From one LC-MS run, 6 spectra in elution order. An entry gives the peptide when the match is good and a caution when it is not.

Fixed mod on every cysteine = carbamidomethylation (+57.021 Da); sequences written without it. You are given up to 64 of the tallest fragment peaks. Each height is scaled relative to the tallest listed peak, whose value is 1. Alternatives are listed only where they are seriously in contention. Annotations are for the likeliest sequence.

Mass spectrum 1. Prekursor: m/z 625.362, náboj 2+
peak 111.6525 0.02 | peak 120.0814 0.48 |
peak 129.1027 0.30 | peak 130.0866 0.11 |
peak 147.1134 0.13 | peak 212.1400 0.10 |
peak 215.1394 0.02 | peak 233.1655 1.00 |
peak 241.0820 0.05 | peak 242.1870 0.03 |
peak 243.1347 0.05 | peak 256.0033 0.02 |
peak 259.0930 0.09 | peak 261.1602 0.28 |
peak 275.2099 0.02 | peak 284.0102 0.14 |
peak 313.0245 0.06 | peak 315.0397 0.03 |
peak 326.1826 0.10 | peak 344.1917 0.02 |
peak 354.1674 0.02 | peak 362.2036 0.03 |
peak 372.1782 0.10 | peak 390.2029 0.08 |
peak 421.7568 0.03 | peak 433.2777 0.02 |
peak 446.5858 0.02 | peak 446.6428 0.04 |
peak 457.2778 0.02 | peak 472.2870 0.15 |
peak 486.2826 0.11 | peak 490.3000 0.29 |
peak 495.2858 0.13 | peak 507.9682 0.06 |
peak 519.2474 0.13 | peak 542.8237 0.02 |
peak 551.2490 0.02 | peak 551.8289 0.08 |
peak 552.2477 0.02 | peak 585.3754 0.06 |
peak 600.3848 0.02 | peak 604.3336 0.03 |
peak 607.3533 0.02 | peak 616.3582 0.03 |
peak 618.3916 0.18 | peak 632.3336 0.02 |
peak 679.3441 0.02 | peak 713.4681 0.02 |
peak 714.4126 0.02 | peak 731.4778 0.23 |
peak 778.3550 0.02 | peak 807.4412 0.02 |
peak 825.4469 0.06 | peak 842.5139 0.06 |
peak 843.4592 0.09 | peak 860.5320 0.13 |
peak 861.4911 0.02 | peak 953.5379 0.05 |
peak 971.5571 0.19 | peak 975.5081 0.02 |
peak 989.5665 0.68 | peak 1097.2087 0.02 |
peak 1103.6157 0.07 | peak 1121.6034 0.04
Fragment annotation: y_1 +K 147.1134, y_2 +K 275.2099, y_4 +GT 433.2777, y_5 +G 490.3000, y_6 +K 618.3916, y_7 +L 731.4778, y_8 +E 860.5320, y_9 +E 989.5665, y_9++ 495.2858, y_10++ +I 551.8289, b_2 +FI 261.1602, b_3 +E 390.2029, b_4 +E 519.2474, b_5 +L 632.3336, b_9 975.5081, b_10 +K 1103.6157, y_1-H2O 129.1027, y_1-NH3 130.0866, y_5-H2O 472.2870, y_6-H2O 600.3848, y_7-H2O 713.4681, y_8-H2O 842.5139, y_8-H2O++ 421.7568, y_9-H2O 971.5571, y_9-H2O++ 486.2826, y_10-H2O++ 542.8237, a_2 233.1655, a_3 362.2036, a_5 604.3336, parent-H2O++ 616.3582, internal IE-CO 215.1394, internal EE-H2O 241.0820, internal LK 242.1870, internal IE 243.1347, internal EE 259.0930, internal KGGT 344.1917, internal IEE-H2O 354.1674, internal IEE 372.1782, imm. F 120.0814
Matches:
#1 FIEELKGGTKK, firm
Formula: C57H96N14O17
Cleavages seen: 9 of 10

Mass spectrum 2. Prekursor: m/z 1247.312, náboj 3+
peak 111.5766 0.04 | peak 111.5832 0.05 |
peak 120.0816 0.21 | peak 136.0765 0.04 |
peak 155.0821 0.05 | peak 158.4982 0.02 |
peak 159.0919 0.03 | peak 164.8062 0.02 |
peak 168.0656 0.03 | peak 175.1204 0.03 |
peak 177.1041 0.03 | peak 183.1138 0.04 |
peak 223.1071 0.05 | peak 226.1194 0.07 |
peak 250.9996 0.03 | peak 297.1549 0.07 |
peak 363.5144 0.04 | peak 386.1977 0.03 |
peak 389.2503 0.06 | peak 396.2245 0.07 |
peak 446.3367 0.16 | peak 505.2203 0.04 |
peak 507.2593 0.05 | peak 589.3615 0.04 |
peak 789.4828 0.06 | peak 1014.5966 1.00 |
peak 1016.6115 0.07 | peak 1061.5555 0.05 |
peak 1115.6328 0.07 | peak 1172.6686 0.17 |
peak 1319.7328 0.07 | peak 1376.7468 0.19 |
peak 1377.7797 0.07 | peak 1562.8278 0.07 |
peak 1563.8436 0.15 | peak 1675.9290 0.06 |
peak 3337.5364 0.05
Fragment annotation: y_1 +R 175.1204, y_3 +TL 389.2503, y_5 +TV 589.3615, y_7 +TV 789.4828, y_10 +PGA 1014.5966, y_11 +T 1115.6328, y_12 +G 1172.6686, y_13 +F 1319.7328, y_14 +G 1376.7468, y_15 +W 1562.8278, y_16 +I 1675.9290, internal PG 155.0821, internal PAG 226.1194, internal PAGA 297.1549, internal PAGAV 396.2245, imm. F 120.0816, imm. Y 136.0765, imm. W 159.0919
Matches:
#1 FASYINNDM[Oxidation]VLQKEPAGAVIWGFGTPGATVTVTLR, good
Formula: C170H263N43O50S
Cleavages seen: 11 of 34

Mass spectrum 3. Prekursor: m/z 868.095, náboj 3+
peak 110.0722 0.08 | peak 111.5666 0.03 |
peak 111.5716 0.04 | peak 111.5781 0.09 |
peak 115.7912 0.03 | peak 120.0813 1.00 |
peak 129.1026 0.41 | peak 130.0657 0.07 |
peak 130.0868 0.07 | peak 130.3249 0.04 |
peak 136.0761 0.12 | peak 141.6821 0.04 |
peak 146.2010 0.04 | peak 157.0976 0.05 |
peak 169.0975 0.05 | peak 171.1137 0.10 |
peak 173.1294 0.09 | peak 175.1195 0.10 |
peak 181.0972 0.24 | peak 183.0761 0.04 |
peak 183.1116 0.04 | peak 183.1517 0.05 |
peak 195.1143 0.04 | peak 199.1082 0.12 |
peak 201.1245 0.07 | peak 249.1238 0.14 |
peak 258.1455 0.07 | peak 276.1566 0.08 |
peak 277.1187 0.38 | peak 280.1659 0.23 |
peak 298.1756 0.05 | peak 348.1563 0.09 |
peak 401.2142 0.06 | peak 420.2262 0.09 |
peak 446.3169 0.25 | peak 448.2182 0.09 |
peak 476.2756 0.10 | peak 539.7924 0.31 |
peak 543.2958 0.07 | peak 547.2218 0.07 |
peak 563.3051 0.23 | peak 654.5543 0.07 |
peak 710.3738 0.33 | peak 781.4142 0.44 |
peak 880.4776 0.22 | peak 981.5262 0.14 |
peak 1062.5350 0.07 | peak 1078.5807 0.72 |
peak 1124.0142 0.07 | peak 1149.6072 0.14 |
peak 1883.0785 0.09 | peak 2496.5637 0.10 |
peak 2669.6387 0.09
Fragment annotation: y_2 +EK 276.1566, y_4 +SL 476.2756, y_5 +S 563.3051, y_6 +F 710.3738, y_7 +A 781.4142, y_8 +V 880.4776, y_9 +T 981.5262, y_10 +P 1078.5807, y_10++ 539.7924, y_11 +A 1149.6072, b_2 +GV 157.0976, b_5 +SGF 448.2182, y_1-NH3 130.0868, y_2-H2O 258.1455, y_2-NH3++ 130.0657, b_6-H2O 543.2958, a_2 129.1026, a_5 420.2262, internal AP 169.0975, internal VA 171.1137, internal TV-CO 173.1294, internal PT-H2O 181.0972, internal TV-H2O 183.1116, internal PT 199.1082, internal TV 201.1245, internal FE-CO 249.1238, internal FE 277.1187, internal PTV-H2O 280.1659, internal PTV 298.1756, internal FEA 348.1563, imm. F 120.0813
Matches:
#1 GVSGFIDSEQGVFEAPTVAFSSLEK selected as M+1, fair
#2 GVSGFIDSEQ[Deamidated]GVFEAPTVAFSSLEK, speculative
A deamidated peptide is hard to tell from a heavier isotope of the unmodified one.

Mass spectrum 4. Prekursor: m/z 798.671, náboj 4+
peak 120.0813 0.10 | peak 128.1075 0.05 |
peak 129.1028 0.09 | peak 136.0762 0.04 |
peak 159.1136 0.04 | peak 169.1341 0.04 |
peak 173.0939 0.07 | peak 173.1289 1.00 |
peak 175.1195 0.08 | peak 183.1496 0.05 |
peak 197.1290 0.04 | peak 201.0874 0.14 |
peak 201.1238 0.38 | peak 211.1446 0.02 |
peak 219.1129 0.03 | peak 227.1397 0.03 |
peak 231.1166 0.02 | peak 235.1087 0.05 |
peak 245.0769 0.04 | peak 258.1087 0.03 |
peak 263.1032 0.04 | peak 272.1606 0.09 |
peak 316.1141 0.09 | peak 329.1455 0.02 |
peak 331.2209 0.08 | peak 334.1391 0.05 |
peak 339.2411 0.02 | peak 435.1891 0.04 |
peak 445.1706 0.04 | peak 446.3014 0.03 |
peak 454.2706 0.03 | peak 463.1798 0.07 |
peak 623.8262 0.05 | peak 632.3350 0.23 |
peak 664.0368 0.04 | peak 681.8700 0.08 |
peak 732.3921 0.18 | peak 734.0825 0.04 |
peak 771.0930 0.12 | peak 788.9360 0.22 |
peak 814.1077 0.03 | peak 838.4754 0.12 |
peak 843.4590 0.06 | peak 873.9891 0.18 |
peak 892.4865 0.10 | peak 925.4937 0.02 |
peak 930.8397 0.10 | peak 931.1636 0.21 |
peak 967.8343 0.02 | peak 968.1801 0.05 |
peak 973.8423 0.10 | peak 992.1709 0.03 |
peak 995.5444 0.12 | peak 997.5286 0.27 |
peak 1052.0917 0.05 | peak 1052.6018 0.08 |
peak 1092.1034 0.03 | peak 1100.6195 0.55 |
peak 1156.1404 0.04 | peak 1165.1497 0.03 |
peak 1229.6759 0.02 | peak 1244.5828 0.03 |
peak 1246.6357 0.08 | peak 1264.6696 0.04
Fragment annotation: y_1 +R 175.1195, y_2 +R 331.2209, y_10++ 632.3350, y_11++ +V 681.8700, y_12++ +T 732.3921, y_13++ +I 788.9360, y_14++ +V 838.4754, y_15++ +A 873.9891, y_17++ +KD 995.5444, y_17+++ 664.0368, y_18++ +I 1052.0917, y_19++ +P 1100.6195, y_19+++ 734.0825, y_22+++ +AEQ 843.4590, y_23+++ +F 892.4865, y_25+++ +ED 973.8423, y_26+++ +A 997.5286, b_2 +SL 201.1238, b_3 +A 272.1606, y_10-NH3 1246.6357, y_10-NH3++ 623.8262, y_19-NH3++ 1092.1034, y_20-NH3++ 1156.1404, a_2 173.1289, internal VP-CO 169.1341, internal AE-CO 173.0939, internal PI-CO 183.1496, internal VP 197.1290, internal AE 201.0874, internal PI 211.1446, internal FA 219.1129, internal DF-CO 235.1087, internal ED 245.0769, internal EQ 258.1087, internal DF 263.1032, internal AED 316.1141, internal AEQ 329.1455, internal DFA 334.1391, internal PIK 339.2411, internal PIKD 454.2706, imm. F 120.0813, y_18++ M+1 1052.6018
Matches:
#1 SLAEDFAEQPIKDAVITVPVFFNQAERR selected as M+1, good
Formula: C144H224N38O44
Cleavages seen: 15 of 27

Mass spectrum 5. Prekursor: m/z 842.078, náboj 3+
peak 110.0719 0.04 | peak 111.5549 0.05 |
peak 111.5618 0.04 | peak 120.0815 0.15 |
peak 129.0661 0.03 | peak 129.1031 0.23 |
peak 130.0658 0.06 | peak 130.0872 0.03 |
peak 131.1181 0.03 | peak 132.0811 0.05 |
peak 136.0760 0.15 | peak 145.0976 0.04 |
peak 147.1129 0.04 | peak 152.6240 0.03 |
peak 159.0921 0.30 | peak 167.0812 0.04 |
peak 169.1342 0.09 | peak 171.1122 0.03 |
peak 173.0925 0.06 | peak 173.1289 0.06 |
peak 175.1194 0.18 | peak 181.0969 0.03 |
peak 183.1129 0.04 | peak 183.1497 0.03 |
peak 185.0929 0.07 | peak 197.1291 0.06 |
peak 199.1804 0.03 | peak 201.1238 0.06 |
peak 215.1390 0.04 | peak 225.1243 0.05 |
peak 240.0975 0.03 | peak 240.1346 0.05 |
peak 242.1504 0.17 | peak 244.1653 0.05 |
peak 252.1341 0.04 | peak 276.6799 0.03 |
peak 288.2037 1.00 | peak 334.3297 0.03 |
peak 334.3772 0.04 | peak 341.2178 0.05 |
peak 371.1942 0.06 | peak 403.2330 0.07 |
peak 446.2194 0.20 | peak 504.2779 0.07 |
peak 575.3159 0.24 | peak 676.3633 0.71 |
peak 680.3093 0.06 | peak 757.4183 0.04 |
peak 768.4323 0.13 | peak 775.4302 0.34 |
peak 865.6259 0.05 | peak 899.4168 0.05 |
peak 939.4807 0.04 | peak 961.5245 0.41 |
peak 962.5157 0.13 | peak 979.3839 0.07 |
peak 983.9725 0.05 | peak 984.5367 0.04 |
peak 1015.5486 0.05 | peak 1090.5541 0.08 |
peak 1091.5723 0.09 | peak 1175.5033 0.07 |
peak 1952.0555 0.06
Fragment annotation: y_1 +R 175.1194, y_2 +I 288.2037, y_3 +D 403.2330, y_4 +T 504.2779, y_5 +A 575.3159, y_6 +T 676.3633, y_7 +V 775.4302, y_8 +W 961.5245, y_9 +E 1090.5541, b_2 +PS 185.0929, b_6 680.3093, y_7-H2O 757.4183, b_2-H2O 167.0812, b_9-NH3 979.3839, b_11-NH3 1175.5033, internal TA-CO 145.0976, internal PV-CO 169.1342, internal TA 173.0925, internal VT-CO 173.1289, internal VT-H2O 183.1129, internal PV 197.1291, internal VT 201.1238, internal LQ 242.1504, internal VLQ 341.2178, internal LQE 371.1942, imm. F 120.0815, imm. Y 136.0760, imm. W 159.0921
Matches:
#1 PSAYNFDNSPVLQEWVTATDIR selected as M+1, fair
#2 PSAYNFDN[Deamidated]SPVLQEWVTATDIR, speculative
A deamidated peptide is hard to tell from a heavier isotope of the unmodified one.

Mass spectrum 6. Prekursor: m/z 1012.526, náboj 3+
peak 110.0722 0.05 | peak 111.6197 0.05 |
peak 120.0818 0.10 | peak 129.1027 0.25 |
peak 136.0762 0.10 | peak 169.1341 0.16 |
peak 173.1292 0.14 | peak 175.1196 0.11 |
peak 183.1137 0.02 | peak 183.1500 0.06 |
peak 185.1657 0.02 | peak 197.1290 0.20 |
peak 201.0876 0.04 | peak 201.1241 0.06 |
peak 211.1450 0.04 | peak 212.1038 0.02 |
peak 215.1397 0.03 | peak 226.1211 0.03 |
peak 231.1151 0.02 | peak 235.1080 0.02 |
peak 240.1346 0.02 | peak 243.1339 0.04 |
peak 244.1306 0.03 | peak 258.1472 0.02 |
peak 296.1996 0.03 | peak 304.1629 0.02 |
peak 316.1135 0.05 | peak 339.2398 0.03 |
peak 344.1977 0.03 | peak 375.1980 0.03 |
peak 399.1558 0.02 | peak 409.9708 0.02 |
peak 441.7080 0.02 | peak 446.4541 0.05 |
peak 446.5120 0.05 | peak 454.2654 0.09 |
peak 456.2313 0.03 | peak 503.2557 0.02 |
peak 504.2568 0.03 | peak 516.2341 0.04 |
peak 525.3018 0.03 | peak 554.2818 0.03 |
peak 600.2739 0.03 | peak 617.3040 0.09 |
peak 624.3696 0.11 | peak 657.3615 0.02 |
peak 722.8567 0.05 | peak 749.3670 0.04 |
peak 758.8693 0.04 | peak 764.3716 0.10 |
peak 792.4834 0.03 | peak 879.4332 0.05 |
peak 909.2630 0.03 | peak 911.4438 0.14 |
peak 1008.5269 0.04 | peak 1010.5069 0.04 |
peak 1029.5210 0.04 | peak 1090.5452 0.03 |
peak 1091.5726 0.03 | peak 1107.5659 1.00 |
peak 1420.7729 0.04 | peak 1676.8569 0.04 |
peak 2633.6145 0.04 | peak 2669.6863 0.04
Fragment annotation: y_1 +R 175.1196, y_2 +E 304.1629, y_3 +A 375.1980, y_4 +Q 503.2557, y_5 +N 617.3040, y_6 +F 764.3716, y_7 +F 911.4438, y_8 +V 1010.5069, y_9 +P 1107.5659, y_9++ 554.2818, y_12 +ITV 1420.7729, b_2 +SL 201.1241, b_5 +AED 516.2341, b_13++ 722.8567, y_5-NH3 600.2739, y_9-NH3 1090.5452, b_2-H2O 183.1137, b_14-H2O++ 749.3670, a_2 173.1292, internal VP-CO 169.1341, internal PI-CO 183.1500, internal VP 197.1290, internal AE 201.0876, internal PI 211.1450, internal IT 215.1397, internal QP 226.1211, internal KD 244.1306, internal VPV 296.1996, internal AED 316.1135, internal PIK 339.2398, internal PVF 344.1977, internal PIKD 454.2654, internal PIKDA 525.3018, internal PIKDAV 624.3696, imm. F 120.0818, y_4 M+1 504.2568
Matches:
#1 SLAEDFAEQPIKDAVITVPVFFNQAER selected as M+1, good
Formula: C138H212N34O43
Cleavages seen: 13 of 26

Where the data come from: Biological source: Homo sapiens. Peptides were produced with trypsin as the protease. Fragmented using HCD.